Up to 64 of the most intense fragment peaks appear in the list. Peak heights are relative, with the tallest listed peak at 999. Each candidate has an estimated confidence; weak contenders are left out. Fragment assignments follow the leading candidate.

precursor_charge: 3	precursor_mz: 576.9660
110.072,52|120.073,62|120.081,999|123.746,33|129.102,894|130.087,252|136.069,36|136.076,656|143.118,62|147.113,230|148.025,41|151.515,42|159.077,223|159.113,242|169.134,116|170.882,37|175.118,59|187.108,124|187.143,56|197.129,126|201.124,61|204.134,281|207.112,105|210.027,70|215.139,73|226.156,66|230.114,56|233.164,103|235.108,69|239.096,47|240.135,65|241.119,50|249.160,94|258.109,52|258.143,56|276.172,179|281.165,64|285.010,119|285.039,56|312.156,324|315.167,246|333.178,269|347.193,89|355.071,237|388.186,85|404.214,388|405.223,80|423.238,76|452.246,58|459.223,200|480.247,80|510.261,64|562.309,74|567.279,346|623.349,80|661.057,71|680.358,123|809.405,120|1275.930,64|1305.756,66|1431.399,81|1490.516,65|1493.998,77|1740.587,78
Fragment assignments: y1 at 147.113, y2 at 333.178, y3 at 404.214, y4 at 567.279, y5 at 680.358, y6 at 809.405, b2 at 276.172, b3 at 423.238, y1-H2O at 129.102, y1-NH3 at 130.087, y2-H2O at 315.167, b3-H2O at 405.223, SV-CO internal at 159.113, PV-CO internal at 169.134, SV internal at 187.108, PV internal at 197.129, YA-CO internal at 207.112, AE[+57.0215]-CO internal at 230.114, YA internal at 235.108, AE[+57.0215] internal at 258.109, PVD internal at 312.156, FPVD internal at 459.223, imm. F at 120.081, imm. Y at 136.076
Likeliest peptide: FKFPVDSVELYAE[+57.0215]K
Reliability: 75%

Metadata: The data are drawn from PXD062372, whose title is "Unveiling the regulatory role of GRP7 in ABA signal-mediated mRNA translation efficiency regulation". The sample is from Arabidopsis thaliana. Peptides were generated by digestion with trypsin. The technique used to fragment the peptides was HCD.